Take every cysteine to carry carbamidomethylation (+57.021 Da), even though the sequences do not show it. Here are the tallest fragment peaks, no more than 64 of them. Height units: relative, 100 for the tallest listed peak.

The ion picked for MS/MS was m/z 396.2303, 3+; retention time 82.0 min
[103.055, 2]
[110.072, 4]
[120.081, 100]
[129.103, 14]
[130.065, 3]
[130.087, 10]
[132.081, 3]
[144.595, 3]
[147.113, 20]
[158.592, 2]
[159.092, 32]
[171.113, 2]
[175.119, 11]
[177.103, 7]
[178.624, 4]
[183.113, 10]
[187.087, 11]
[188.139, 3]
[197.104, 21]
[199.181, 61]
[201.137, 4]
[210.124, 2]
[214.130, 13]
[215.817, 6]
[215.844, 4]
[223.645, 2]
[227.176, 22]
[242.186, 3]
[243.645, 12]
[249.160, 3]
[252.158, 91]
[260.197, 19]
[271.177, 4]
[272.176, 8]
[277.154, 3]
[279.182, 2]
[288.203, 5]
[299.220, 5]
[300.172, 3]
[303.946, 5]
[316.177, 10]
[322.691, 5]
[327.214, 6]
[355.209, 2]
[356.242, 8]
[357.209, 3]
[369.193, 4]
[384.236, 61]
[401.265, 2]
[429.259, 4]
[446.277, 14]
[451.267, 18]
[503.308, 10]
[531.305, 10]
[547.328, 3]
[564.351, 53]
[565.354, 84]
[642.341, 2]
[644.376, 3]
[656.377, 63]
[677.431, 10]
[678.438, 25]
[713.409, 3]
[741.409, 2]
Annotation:
147.113 → y1 +K
260.197 → y2 +L
446.277 → y3 +W
223.645 → y3²⁺
656.377 → y5 +Q(-17.03)V
214.130 → b2 +GR
327.214 → b3 +L
384.236 → b4 +G
531.305 → b5 +F
642.341 → b6 +Q(-17.03)
741.409 → b7 +V
129.103 → y1-H2O
130.087 → y1-NH3
242.186 → y2-H2O
197.104 → b2-NH3
299.220 → a3
356.242 → a4
503.308 → a5
713.409 → a7
171.113 → int LG
272.176 → int WL-CO
300.172 → int WL
120.081 → immonium F
159.092 → immonium W
Putative peptide: GRLGFQ(-17.03)VWLK (moderate, 75%); else anything else (very low, 25%)

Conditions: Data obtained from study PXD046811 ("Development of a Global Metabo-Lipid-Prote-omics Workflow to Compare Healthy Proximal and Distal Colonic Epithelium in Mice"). The sample was taken from Mus musculus. Cleavage enzyme: trypsin. MS2 spectra: HCD, acquired on Q Exactive HF-X.